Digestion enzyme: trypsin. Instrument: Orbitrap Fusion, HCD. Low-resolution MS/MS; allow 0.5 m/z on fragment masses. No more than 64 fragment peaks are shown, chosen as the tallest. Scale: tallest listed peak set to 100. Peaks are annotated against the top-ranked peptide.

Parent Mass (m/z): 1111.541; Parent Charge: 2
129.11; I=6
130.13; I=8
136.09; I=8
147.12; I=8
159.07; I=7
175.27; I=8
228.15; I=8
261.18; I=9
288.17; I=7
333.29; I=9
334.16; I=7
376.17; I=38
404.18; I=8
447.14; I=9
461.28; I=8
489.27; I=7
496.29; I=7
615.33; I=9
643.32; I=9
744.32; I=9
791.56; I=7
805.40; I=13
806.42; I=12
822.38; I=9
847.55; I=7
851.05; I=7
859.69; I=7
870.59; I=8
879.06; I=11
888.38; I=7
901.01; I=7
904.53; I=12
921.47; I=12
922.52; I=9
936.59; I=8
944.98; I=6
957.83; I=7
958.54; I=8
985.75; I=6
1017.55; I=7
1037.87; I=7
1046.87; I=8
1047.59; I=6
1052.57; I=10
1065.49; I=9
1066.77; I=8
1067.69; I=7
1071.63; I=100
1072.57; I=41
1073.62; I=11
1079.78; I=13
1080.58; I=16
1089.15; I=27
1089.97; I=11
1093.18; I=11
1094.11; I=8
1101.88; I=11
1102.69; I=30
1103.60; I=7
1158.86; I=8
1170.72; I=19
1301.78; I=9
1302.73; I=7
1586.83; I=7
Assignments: y1 175.27; y2 288.17; y5 615.33; y9 1071.63; y10 1170.72; y11 1301.78; y14 1586.83; b2 261.18; b3 376.17; b4 489.27; b7 822.38; b8 921.47; b9 1052.57; b7-NH3 805.40; a4 461.28; precursor-H2O++ 1102.69; b8 M+1 922.52; y9 M+1 1072.57; y11 M+1 1302.73
Best match: MEDLFGEVMVPTEEVVEIR
Confidence in the match: 0.99
PTMs: none; Calculated mass: 2221.0647 Da; Intensity explained: 47%